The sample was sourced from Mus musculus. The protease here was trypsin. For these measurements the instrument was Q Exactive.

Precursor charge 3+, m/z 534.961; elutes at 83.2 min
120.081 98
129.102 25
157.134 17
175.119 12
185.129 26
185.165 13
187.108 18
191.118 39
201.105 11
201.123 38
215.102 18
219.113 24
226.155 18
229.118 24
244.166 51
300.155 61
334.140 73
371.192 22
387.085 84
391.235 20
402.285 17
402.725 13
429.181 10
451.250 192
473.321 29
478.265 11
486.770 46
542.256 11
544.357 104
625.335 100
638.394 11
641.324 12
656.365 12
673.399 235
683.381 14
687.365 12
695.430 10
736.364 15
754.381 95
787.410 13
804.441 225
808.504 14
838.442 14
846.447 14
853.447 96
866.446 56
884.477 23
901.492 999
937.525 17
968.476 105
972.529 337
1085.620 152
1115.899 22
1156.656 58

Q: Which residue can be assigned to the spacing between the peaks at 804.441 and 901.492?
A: The two peaks differ by 97.051; this matches proline (P), residue mass 97.053.

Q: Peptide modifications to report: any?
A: The answer is no.

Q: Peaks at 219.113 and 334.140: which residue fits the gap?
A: A difference of 115.027 is observed; it matches aspartate (D), residue mass 115.027.

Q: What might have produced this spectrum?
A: FADIALAPMEAAKVR
P(correct): 99%
Not ruled out: nothing close

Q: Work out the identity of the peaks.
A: 901.492 y8 | 972.529 y9 | 673.399 y6 | 804.441 y7 | 451.250 y8++ | 1085.620 y10 | 544.357 y5 | 120.081 Imm-F | 334.140 b3 | 300.155 internal-ADI | 1156.656 y11 | 486.770 y9++ | 191.118 a2 | 201.123 internal-DI-CO | 473.321 y4 | 185.129 internal-IA | 219.113 b2 | 229.118 internal-DI | 884.477 y8-NH3 | 371.192 internal-ADIA | 157.134 internal-IA-CO | 402.285 y3 | 402.725 y7++ | 787.410 y7-NH3 | 175.119 y1 | 201.105 b2-H2O | 429.181 internal-APME

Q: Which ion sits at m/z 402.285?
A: Peak at m/z 402.285, assigned y3: the last 3 residues (KVR), charge 1+.

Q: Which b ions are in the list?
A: b2 and b3.